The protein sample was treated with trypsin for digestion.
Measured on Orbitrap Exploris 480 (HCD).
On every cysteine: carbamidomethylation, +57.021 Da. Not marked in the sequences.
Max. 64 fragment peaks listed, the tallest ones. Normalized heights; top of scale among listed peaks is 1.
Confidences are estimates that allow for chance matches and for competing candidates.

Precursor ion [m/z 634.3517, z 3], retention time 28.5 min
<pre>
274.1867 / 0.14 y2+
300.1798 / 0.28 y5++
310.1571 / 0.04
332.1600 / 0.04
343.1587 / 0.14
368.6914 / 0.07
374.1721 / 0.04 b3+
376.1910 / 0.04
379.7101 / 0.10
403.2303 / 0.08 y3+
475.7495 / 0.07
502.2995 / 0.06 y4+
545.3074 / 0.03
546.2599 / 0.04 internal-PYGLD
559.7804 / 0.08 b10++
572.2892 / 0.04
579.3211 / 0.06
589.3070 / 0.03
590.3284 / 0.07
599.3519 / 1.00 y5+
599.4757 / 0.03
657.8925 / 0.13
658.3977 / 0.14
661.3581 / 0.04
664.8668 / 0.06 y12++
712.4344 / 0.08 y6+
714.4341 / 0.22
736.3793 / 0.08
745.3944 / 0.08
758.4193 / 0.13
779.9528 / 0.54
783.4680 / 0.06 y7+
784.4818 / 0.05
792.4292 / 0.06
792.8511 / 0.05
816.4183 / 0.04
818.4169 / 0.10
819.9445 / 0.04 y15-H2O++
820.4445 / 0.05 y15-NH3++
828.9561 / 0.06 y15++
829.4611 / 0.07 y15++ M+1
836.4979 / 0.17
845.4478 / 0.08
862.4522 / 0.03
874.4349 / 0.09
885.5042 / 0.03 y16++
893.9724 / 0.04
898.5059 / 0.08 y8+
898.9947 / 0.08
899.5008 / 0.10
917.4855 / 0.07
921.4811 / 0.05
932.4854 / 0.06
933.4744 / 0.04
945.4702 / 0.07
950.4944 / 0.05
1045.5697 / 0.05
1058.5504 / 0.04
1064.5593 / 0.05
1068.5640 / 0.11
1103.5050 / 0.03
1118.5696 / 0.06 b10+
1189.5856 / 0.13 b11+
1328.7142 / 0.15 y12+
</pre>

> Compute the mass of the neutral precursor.
Multiplying (m/z − 1.00728) by 3 gives a neutral mass of 1900.033 Da.

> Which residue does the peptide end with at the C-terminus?
R (arginine).

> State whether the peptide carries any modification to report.
Negative.

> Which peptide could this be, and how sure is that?
MLEAKPYGLDALPVEVR
Confidence in the match: highly likely, 90%
Not ruled out: none

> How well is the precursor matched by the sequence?
The expected m/z is 634.3449, making the error +10.7 ppm.